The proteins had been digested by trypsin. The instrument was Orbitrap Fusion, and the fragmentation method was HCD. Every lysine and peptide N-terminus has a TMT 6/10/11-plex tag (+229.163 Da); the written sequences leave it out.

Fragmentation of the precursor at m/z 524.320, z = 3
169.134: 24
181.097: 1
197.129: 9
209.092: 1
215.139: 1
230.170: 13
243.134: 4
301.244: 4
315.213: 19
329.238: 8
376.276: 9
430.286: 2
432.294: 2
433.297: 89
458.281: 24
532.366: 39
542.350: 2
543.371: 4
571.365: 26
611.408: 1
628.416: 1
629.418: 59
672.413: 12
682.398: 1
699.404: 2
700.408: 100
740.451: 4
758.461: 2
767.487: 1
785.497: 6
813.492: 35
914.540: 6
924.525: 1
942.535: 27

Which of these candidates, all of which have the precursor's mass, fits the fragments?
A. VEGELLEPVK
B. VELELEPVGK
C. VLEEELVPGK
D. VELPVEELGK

Which one? B, VELELEPVGK.

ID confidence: confident
Annotation: y1 = 376.276 | y2 = 433.297 | y3 = 532.366 | y4 = 629.418 | y4^2 = 315.213 | y5 = 758.461 | b1 = 329.238 | b2 = 458.281 | b3 = 571.365 | b4 = 700.408 | b5 = 813.492 | b6 = 942.535 | y4-H2O = 611.408 | y5-H2O = 740.451 | b4-H2O = 682.398 | b6-H2O = 924.525 | a1 = 301.244 | a2 = 430.286 | a3 = 543.371 | a4 = 672.413 | a5 = 785.497 | a6 = 914.540 | internal PV-CO = 169.134 | internal PV = 197.129 | internal EL-CO = 215.139 | internal EL = 243.134 | intact tag = 230.170